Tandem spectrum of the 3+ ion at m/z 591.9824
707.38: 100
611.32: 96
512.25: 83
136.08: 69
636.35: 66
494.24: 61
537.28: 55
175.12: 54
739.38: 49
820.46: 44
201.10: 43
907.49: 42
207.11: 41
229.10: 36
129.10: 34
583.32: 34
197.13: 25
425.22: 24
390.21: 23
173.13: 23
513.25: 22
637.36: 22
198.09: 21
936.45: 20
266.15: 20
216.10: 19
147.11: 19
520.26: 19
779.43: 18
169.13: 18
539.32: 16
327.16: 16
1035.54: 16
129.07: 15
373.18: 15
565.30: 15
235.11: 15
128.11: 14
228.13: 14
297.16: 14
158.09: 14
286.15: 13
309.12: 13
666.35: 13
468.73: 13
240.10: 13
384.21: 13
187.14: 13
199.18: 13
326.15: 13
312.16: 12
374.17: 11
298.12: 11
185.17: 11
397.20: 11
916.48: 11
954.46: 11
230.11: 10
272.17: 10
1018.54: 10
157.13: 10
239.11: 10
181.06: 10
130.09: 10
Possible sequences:
1. M[Oxidation]VPVS[Dehydrated]VQQSLAVFSQR	50%
Measured neutral mass: 1772.925 Da
Annotated peaks:
707.38: 100 y6
611.32: 96 b6
512.25: 83 b5
136.08: 69 unknown
636.35: 66 y5
494.24: 61 b5-H2O
537.28: 55 y4
175.12: 54 y1
739.38: 49 b7
820.46: 44 y7
201.10: 43 unknown
907.49: 42 y8
207.11: 41 FS-CO internal
229.10: 36 b2-H2O
129.10: 34 unknown
583.32: 34 a6
197.13: 25 VP internal
425.22: 24 b4-H2O
390.21: 23 y3
173.13: 23 unknown
513.25: 22 unknown
637.36: 22 unknown
198.09: 21 QS-H2O internal
936.45: 20 b9-H2O
266.15: 20 PVS[Dehydrated] internal
216.10: 19 QS internal
147.11: 19 unknown
520.26: 19 y4-NH3
779.43: 18 unknown
169.13: 18 VP-CO internal
539.32: 16 unknown
327.16: 16 unknown
1035.54: 16 y9
129.07: 15 unknown
373.18: 15 y3-NH3
565.30: 15 unknown
235.11: 15 FS internal
128.11: 14 unknown
228.13: 14 VQ internal
297.16: 14 S[Dehydrated]VQ internal
158.09: 14 y1-NH3
286.15: 13 y2-NH3
309.12: 13 unknown
666.35: 13 y12^2
468.73: 13 unknown
240.10: 13 unknown
384.21: 13 unknown
187.14: 13 unknown
199.18: 13 unknown
326.15: 13 b3-H2O
312.16: 12 unknown
374.17: 11 unknown
298.12: 11 unknown
185.17: 11 unknown
397.20: 11 unknown
916.48: 11 unknown
954.46: 11 b9
230.11: 10 unknown
272.17: 10 unknown
1018.54: 10 y9-NH3
157.13: 10 unknown
239.11: 10 unknown
181.06: 10 unknown
130.09: 10 unknown

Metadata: organism=Mus musculus. Sample conditions: strain: C57BL/6J; material: retina; extract: global proteome (no glycan enrichment). Cleaved with trypsin. Spectra from LTQ Orbitrap Velos, fragmentation method HCD.